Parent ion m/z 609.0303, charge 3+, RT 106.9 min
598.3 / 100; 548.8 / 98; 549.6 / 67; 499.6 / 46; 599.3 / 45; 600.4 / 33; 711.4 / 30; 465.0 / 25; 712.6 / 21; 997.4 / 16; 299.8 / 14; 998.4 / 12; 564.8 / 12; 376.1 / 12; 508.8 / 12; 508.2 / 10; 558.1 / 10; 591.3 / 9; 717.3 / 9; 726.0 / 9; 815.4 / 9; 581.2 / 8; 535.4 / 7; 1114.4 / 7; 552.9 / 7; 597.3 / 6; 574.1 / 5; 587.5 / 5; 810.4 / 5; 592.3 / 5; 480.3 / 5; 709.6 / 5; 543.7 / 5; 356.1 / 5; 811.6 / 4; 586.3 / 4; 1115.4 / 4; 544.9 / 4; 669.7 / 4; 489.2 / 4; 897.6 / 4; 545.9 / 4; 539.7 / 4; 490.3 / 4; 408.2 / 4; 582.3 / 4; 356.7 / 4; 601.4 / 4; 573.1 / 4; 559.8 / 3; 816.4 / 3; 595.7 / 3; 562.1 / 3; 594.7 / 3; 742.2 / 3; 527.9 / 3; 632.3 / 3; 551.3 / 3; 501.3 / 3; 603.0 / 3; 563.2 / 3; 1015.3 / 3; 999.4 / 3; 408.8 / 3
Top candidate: [+229.1629]-QLQTDLSVIPVINR (0.99)
Modifications: a TMT 6/10/11-plex tag on the N-terminus
Elemental formula: C78[13C]4H142N21[15N]O24
Calculated monoisotopic mass: 1824.0672 Da
Mass error: +1.0 ppm
Share of listed intensity explained: 47%
Cleavages seen: 6 of 13
Source protein: Aminopeptidase N (Anpep, P97449)
Explained peaks: 299.8 = y(5)^2, 465.0 = b(6)^2, 499.6 = b(7)-H2O^2, 501.3 = y(4), 508.2 = b(7)^2, 548.8 = b(8)-H2O^2, 558.1 = b(8)^2, 581.2 = b(3)-H2O or y(5)-NH3, 598.3 = y(5), 711.4 = y(6), 810.4 = y(7), 815.4 = b(5), 816.4 = b(5)+i, 897.6 = y(8)

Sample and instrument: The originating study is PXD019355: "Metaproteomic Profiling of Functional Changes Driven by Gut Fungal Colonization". In terms of species, the sample is from Mus musculus. Gnotobiotic mice were colonized with a bacterial consortium, a fungal consortium, both, or kept germ-free to study how gut fungi change the host proteome. Jejunal tissue was analysed with TMT 6-plex labelling, with several samples mixed in each run. Conditions of this sample: material: jejunal tissue. Digestion: trypsin. Spectra were acquired by CID fragmentation; the instrument was Orbitrap Fusion Lumos. Fragment tolerance: 0.5 m/z.